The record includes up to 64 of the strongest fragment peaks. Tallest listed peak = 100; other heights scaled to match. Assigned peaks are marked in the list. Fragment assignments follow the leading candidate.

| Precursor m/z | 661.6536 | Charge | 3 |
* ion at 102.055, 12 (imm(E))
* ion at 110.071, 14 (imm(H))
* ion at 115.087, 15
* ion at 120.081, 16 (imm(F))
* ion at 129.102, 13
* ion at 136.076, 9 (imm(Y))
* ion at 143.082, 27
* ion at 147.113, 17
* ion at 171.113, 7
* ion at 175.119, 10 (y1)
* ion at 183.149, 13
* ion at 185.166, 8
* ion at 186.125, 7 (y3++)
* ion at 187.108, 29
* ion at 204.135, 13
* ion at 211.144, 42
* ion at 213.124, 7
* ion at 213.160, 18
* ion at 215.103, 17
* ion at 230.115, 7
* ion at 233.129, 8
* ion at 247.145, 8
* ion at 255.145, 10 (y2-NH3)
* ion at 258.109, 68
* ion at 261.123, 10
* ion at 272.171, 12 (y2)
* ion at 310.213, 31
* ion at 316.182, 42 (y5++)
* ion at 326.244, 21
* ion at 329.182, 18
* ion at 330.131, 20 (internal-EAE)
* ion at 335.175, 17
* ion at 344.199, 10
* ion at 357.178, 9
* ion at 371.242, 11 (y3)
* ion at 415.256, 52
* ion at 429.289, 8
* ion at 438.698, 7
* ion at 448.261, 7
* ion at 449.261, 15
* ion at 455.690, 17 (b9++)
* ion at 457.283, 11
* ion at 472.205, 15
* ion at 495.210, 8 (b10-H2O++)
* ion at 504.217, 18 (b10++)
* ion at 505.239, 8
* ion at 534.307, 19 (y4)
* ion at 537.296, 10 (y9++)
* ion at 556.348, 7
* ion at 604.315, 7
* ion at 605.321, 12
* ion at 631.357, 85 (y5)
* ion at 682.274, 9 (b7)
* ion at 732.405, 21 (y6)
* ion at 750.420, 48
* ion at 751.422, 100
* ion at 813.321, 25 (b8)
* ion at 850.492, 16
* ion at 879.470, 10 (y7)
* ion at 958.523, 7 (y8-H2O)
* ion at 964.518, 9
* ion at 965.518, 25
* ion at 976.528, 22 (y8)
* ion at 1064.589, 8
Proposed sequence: GSEAEAHMPPPFTPYVPR
Estimated probability: 99%
Chemical formula: C90H131N23O26S
Matched intensity: 35%
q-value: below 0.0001
Source protein: Mechanosensitive cation channel TMEM63A (TMEM63A, O94886)
Residues: 738-755
Taxon: Homo sapiens
Neutral mass: 1981.939 Da

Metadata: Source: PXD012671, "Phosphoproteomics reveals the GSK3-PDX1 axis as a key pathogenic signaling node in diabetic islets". The study covers Homo sapiens and Mus musculus. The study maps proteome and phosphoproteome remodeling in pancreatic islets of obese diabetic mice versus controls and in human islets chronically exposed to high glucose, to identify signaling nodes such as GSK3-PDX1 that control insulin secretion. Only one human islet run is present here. Sample details: material: pancreatic islets. Proteins were subjected to digestion with trypsin. Fragment spectra were generated by HCD and measured on Q Exactive.